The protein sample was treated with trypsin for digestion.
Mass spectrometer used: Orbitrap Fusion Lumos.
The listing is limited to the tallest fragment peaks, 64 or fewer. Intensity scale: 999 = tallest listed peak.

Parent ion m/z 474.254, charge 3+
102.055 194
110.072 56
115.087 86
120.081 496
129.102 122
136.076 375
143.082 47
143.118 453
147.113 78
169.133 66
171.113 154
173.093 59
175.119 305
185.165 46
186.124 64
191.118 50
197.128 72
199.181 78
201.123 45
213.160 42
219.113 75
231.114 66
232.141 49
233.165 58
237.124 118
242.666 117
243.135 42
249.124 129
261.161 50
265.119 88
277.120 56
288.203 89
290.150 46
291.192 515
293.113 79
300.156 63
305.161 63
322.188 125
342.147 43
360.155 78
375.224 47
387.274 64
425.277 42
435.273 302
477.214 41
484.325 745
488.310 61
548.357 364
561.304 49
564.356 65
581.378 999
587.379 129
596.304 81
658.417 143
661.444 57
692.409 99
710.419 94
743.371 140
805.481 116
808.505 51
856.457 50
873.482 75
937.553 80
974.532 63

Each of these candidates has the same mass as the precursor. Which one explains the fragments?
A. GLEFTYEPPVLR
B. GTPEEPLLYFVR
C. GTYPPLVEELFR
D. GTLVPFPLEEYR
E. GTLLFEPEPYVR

Candidate A: GLEFTYEPPVLR. b and y ions that find a matching peak: 13 for A, 1 for B, 3 for C, 1 for D and 1 for E.

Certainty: very high, 99%
Interpreted peaks:
102.055 Imm-E
120.081 Imm-F
136.076 Imm-Y
143.118 a2
169.133 int(PV-CO)
171.113 b2
175.119 y1
185.165 int(VL-CO)
197.128 int(PV)
213.160 int(VL)
231.114 int(FT-H2O)
237.124 int(TY-CO)
242.666 y4^2+
243.135 int(LE)
249.124 int(FT)
265.119 int(TY)
277.120 int(EF)
288.203 y2
291.192 y5^2+
293.113 int(YE)
300.156 b3
387.274 y3
484.325 y4
561.304 y9^2+
564.356 y5-NH3
581.378 y5
692.409 y6-H2O
710.419 y6
856.457 y7-NH3
873.482 y7
974.532 y8